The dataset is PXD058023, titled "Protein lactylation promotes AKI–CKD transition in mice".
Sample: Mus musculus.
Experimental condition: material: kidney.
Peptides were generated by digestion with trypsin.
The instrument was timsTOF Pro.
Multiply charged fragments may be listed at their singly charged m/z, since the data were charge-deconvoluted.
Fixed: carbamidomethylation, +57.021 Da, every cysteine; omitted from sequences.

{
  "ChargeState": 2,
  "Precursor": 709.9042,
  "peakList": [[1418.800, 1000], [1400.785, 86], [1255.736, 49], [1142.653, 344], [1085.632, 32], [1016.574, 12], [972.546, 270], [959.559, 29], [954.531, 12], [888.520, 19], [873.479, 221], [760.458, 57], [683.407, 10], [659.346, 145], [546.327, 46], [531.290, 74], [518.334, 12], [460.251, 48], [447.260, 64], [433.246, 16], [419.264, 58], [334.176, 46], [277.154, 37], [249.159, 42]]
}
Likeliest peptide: YIGIVK(hib)QAGLDR (very likely, 90%)
Modifications: hydroxyisobutyrylation on K6; Chemical formula: C64H107N17O19; Precursor mass error: +0.7 ppm; Matched intensity: 96%; Bonds covered: 9 of 11; Protein match: Heterogeneous nuclear ribonucleoprotein F (Hnrnpf, Q9Z2X1); Protein's organism: Mus musculus; Observed mass: 1417.794 Da
Matched peaks: {"460.251": "y4", "531.290": "y5", "659.346": "y6", "873.479": "y7", "972.546": "y8", "1085.632": "y9", "1142.653": "y10", "1255.736": "y11", "277.154": "b2", "334.176": "b3", "447.260": "b4", "546.327": "b5", "760.458": "b6", "888.520": "b7", "959.559": "b8", "1016.574": "b9", "954.531": "y8-H2O", "249.159": "a2", "419.264": "a4", "518.334": "a5", "1418.800": "precursor"}